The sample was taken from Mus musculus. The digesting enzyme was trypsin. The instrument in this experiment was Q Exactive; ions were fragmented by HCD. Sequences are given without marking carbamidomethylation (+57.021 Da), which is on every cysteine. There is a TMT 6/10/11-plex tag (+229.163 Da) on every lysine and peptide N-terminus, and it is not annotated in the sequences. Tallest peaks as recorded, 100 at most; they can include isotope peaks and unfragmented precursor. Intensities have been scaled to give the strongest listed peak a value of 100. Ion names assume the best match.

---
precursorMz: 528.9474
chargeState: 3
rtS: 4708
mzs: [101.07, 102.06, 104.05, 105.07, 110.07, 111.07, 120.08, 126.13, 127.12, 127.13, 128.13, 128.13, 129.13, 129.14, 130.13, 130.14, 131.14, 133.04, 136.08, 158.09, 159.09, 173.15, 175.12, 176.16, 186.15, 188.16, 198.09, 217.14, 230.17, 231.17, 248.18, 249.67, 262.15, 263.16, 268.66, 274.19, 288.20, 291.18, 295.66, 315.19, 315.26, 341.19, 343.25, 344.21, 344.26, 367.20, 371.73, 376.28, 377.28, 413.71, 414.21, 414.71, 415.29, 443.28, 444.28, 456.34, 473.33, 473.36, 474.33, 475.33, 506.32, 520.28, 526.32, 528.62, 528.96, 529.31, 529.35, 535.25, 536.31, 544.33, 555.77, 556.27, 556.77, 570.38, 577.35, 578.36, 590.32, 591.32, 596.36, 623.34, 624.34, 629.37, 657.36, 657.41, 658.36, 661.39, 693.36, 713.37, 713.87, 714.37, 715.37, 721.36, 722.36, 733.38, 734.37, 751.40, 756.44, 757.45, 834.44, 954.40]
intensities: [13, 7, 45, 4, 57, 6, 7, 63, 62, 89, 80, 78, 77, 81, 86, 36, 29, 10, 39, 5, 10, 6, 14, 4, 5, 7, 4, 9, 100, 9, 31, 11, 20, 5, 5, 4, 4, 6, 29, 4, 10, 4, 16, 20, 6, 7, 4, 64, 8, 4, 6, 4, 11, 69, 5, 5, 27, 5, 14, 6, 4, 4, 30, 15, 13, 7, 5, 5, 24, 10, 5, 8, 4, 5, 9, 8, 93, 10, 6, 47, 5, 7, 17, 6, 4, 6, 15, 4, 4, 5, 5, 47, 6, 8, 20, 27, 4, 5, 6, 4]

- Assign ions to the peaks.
  101.07 [immonium Q]; 104.05 [immonium M]; 126.13 [reporter]; 127.12 [reporter]; 127.13 [reporter]; 128.13 [reporter]; 128.13 [reporter]; 129.13 [reporter]; 129.14 [reporter]; 130.13 [reporter]; 130.14 [reporter]; 131.14 [reporter]; 133.04 [immonium C(cam)]; 230.17 [intact tag]; 231.17 [intact tag iso1]; 268.66 [y2 2+]; 344.21 [b1]; 367.20 [y4-H2O 2+]; 376.28 [y1]; 377.28 [y1 iso1]; 415.29 [a2]; 443.28 [b2]; 444.28 [b2 iso1]; 526.32 [b3-CH4SO]; 536.31 [y2]; 590.32 [b3]; 591.32 [b3 iso1]; 623.34 [y3]; 624.34 [y3 iso1]; 657.36 [b4-CH4SO]; 658.36 [b4-CH4SO iso1]; 693.36 [a4]; 721.36 [b4]; 722.36 [b4 iso1]; 733.38 [y4-H2O]; 734.37 [y4-NH3]; 751.40 [y4]; 834.44 [b5]

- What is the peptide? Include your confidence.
  - NVM[Oxidation]MIQSCK, probability 99%

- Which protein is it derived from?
  CCN family member 1 (Ccn1, P18406), residues 344 to 352.

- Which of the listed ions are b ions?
  b1, b2, b3, b4 and b5.

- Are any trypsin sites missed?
  Zero.

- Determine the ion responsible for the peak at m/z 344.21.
  m/z 344.21, ion b1, the first residue (N), charge 1+.